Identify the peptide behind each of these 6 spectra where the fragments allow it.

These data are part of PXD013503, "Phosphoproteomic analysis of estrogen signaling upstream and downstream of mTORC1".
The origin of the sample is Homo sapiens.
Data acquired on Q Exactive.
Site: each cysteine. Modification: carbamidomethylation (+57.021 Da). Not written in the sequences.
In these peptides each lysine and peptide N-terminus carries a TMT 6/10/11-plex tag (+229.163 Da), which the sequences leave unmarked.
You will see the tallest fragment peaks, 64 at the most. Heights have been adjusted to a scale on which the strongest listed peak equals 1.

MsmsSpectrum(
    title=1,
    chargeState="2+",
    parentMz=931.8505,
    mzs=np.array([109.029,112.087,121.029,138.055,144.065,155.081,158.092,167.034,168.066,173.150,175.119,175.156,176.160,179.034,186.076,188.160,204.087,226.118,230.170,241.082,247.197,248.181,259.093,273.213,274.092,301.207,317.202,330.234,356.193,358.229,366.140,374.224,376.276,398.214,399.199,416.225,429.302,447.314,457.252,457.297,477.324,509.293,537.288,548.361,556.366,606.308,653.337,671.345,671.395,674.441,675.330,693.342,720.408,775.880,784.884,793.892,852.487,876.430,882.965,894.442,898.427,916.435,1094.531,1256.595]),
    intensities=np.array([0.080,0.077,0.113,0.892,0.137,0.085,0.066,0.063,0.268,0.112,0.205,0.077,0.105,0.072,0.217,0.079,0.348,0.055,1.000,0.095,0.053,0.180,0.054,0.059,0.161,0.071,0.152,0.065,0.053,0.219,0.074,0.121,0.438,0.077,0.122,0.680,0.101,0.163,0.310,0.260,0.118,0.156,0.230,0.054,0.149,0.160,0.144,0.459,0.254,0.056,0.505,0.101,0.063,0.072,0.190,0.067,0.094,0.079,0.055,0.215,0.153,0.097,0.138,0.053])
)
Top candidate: no reliable match

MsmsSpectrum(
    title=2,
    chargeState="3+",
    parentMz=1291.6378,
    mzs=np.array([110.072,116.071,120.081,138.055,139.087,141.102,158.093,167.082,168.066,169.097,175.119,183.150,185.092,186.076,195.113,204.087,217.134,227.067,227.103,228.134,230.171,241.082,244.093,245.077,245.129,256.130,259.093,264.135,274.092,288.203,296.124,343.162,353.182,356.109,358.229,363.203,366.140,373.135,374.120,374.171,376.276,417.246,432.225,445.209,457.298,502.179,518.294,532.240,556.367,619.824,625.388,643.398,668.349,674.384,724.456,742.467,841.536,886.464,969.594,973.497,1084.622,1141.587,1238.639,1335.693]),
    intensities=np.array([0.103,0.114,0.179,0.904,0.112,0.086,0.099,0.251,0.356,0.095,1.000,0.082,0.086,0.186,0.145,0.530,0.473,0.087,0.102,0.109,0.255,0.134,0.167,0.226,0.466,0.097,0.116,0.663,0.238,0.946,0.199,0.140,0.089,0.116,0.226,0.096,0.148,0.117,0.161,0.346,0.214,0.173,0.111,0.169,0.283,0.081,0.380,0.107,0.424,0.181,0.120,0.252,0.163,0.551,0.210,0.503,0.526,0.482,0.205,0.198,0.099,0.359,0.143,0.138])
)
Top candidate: unassigned

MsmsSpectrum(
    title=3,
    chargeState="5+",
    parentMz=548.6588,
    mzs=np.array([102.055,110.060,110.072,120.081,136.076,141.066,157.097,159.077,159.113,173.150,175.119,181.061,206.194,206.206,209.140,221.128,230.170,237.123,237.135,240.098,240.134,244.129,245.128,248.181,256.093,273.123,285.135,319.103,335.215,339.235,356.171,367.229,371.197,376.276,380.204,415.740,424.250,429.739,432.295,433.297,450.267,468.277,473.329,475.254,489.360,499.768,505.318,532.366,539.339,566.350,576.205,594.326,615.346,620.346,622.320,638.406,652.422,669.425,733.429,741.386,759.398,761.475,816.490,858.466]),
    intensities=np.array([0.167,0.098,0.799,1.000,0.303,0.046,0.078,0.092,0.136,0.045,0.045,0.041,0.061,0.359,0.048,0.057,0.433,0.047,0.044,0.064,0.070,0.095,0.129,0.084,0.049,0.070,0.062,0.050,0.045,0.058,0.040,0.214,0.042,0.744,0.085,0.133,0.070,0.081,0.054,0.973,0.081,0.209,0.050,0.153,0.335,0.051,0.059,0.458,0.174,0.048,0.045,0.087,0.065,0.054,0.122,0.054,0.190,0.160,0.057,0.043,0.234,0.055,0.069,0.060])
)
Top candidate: unassigned

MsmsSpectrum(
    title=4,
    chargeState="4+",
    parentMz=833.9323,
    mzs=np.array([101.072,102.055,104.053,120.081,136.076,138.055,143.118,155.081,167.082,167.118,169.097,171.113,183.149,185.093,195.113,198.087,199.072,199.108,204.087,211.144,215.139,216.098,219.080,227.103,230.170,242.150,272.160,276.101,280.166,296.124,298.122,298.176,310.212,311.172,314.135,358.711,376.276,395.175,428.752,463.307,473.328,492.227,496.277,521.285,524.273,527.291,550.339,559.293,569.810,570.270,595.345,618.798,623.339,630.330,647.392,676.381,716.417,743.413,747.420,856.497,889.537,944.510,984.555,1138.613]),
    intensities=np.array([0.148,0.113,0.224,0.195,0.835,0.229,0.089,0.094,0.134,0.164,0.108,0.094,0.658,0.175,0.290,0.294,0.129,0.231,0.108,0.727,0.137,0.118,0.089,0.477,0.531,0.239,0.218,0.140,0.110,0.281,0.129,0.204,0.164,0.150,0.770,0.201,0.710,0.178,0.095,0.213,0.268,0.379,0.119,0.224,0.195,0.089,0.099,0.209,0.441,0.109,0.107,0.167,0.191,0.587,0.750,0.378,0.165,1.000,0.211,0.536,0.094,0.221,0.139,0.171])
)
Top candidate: EAEALLQSMGLTPESPIVPPPMS(ph)PSSK isolated at M+1 - almost certain
Backbone bonds with an ion: 11 of 26
Assigned peaks:
- imm(Q), 101.072
- imm(E), 102.055
- imm(M), 104.053
- tag ion, 230.170
- int. GLT, 272.160
- int. SMG, 276.101
- int. SPI-H2O, 280.166
- int. PES-H2O, 296.124
- int. SPI, 298.176
- int. PIV, 310.212
- int. PES, 314.135
- y5-H3PO4^2+, 358.711
- y1, 376.276
- y2, 463.307
- y8-H3PO4^2+, 521.285
- int. PESPI, 524.273
- y3, 550.339
- b3, 559.293
- y9-H3PO4^2+, 569.810
- y8^2+, 570.270
- y9^2+, 618.798
- int. PESPIV, 623.339
- b4, 630.330
- y4, 647.392
- y5-H3PO4, 716.417
- b5, 743.413
- b6, 856.497
- y7-H3PO4, 944.510
- b7, 984.555
- y9-H3PO4, 1138.613

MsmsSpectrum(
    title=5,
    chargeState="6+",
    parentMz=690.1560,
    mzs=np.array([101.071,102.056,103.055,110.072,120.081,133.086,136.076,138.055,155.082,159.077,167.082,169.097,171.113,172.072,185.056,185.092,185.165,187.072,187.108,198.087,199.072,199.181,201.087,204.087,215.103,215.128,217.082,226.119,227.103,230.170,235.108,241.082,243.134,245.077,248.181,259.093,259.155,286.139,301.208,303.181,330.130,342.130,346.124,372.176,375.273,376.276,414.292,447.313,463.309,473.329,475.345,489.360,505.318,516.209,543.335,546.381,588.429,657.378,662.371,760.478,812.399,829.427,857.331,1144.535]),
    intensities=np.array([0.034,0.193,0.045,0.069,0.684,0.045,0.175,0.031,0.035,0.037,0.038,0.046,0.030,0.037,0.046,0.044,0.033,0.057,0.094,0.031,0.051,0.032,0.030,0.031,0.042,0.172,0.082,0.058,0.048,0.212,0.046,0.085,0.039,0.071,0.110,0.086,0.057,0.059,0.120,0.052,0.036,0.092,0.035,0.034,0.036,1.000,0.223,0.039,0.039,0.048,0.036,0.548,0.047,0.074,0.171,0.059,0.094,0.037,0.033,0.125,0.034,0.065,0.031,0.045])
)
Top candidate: unassigned

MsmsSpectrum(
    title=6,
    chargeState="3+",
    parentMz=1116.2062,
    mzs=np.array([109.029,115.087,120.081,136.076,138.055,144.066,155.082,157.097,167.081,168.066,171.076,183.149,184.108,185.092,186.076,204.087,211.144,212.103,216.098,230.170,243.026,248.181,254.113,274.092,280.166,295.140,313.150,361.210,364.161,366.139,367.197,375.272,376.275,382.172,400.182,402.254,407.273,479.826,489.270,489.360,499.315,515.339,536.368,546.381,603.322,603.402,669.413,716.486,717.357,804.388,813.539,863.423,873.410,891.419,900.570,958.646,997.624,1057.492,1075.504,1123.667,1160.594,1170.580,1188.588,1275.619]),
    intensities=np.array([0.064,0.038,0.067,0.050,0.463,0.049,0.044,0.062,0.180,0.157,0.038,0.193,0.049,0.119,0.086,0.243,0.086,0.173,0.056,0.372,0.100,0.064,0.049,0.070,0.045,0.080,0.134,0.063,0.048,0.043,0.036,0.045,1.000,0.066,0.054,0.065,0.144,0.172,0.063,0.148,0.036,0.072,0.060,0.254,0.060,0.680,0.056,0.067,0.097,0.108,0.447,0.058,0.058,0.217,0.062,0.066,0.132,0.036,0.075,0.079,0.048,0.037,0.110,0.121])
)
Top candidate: unidentified